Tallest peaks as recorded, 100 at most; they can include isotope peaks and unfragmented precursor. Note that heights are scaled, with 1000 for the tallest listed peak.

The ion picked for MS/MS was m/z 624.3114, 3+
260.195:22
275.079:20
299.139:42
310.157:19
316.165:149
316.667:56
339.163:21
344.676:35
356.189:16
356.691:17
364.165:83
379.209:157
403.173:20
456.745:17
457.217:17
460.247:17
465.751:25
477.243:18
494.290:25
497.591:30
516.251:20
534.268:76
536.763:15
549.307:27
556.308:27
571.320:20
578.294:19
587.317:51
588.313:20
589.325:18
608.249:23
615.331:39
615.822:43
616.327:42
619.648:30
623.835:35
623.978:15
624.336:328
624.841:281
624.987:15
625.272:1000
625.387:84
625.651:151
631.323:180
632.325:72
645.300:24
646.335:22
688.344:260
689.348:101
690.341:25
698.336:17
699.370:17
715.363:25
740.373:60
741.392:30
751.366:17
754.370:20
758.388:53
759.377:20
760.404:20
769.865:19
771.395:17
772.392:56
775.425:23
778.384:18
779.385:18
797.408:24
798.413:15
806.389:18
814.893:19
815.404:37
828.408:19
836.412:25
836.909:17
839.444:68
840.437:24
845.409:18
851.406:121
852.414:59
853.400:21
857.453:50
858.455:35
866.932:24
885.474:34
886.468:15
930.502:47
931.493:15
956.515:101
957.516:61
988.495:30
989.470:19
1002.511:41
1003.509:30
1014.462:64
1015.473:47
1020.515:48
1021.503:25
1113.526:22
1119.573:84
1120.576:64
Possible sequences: {"EINC(cam)KIVYYGPGLC(cam)GK": "99%"}
Modified residues: carbamidomethylation on C4 and carbamidomethylation on C14
Elemental formula: C83H131N21O24S2
Error: +0.3 ppm
Matched intensity: 33%
Cleavages seen: 10 of 15
From protein: Mutual gliding-motility protein MglA (mglA, Q1DB04)
Residues: 10-25
Protein's organism: Myxococcus xanthus
Measured neutral mass: 1869.912 Da
Residues the ladder does not order: E1-I2, N3-K5, C14-K16
Fragment assignments: int(NC(cam)) (275.079), y6²⁺ (316.165), y6²⁺+i (316.667), b3-H2O (339.163), y7²⁺ (344.676), y3 (364.165), int(NC(cam)K) (403.173), y4 (477.243), y5 (534.268), y6 (631.323), y6+i (632.325), b5 (645.300), y7 (688.344), y7+i (689.348), b6-H2O (740.373), b6 (758.388), y14-NH3²⁺ (806.389), y14²⁺ (814.893), b7-H2O (839.444), b7-NH3 (840.437), y8 (851.406), y8+i (852.414), b7 (857.453), b7+i (858.455), b8-H2O (1002.511), b8-H2O+i (1003.509), y9 (1014.462), y9+i (1015.473), b8 (1020.515), y10 (1113.526)

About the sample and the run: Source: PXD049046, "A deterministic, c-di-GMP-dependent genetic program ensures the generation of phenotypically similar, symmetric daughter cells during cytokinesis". Organism: Myxococcus xanthus. Sample conditions: material: cells; treatment: biotin 100 µM and cephalexin 35 µg/ml; time: 4 h; medium: 1% CTT liquid medium; extract: streptavidin enrichment of biotinylated proteins, on-bead tryptic digest. For digestion, trypsin was used. How were the spectra acquired? On Orbitrap Exploris 480, using HCD.